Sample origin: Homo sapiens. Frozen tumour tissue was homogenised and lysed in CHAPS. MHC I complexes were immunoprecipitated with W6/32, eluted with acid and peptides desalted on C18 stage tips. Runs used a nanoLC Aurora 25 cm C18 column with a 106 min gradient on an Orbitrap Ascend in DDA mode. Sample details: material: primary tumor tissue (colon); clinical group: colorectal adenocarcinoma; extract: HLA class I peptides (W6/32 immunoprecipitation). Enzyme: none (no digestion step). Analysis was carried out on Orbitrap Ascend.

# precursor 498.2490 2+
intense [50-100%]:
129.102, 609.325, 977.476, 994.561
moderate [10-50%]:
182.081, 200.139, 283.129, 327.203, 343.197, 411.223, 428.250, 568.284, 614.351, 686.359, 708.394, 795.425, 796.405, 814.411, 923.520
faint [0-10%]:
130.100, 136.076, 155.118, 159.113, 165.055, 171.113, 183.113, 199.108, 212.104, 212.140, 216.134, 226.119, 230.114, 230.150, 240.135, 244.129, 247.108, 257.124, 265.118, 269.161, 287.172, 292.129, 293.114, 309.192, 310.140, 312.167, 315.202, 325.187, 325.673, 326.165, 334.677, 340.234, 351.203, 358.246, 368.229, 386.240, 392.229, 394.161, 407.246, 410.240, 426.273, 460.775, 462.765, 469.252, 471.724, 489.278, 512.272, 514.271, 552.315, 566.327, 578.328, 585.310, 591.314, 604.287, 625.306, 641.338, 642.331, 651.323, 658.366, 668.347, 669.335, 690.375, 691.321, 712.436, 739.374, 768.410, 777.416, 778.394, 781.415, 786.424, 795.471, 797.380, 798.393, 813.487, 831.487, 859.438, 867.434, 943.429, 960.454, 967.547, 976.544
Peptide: QQRTATQY
Chance of being right: 0.90
Other contenders: none close
Monoisotopic mass: 994.4832 Da | Share of listed intensity explained: 14% | Protein's organism: Homo sapiens | Neutral mass: 994.483 Da
Assignments: 182.081: y1, 686.359: b6, 814.411: b7, 796.405: b7-H2O, 568.284: b5-NH3, 136.076: imm Y, 669.335: b6-NH3, 293.114: y2-NH3, 292.129: y2-H2O, 585.310: b5, 668.347: b6-H2O, 739.374: y6, 334.677: b6-H2O 2+, 658.366: a6, 310.140: y2, 394.161: y3-NH3, 257.124: b2, 786.424: a7, 867.434: y7, 514.271: b4
Likely interfering peptide: AKSVPTKTY (2+, m/z 497.78): 200.139: b2, 283.129: y2, 287.172: b3, 386.240: b4, 411.223: y3, 512.272: y4, 609.325: y5, 708.394: y6, 712.436: b7, 795.425: y7, 813.487: b8, 923.520: y8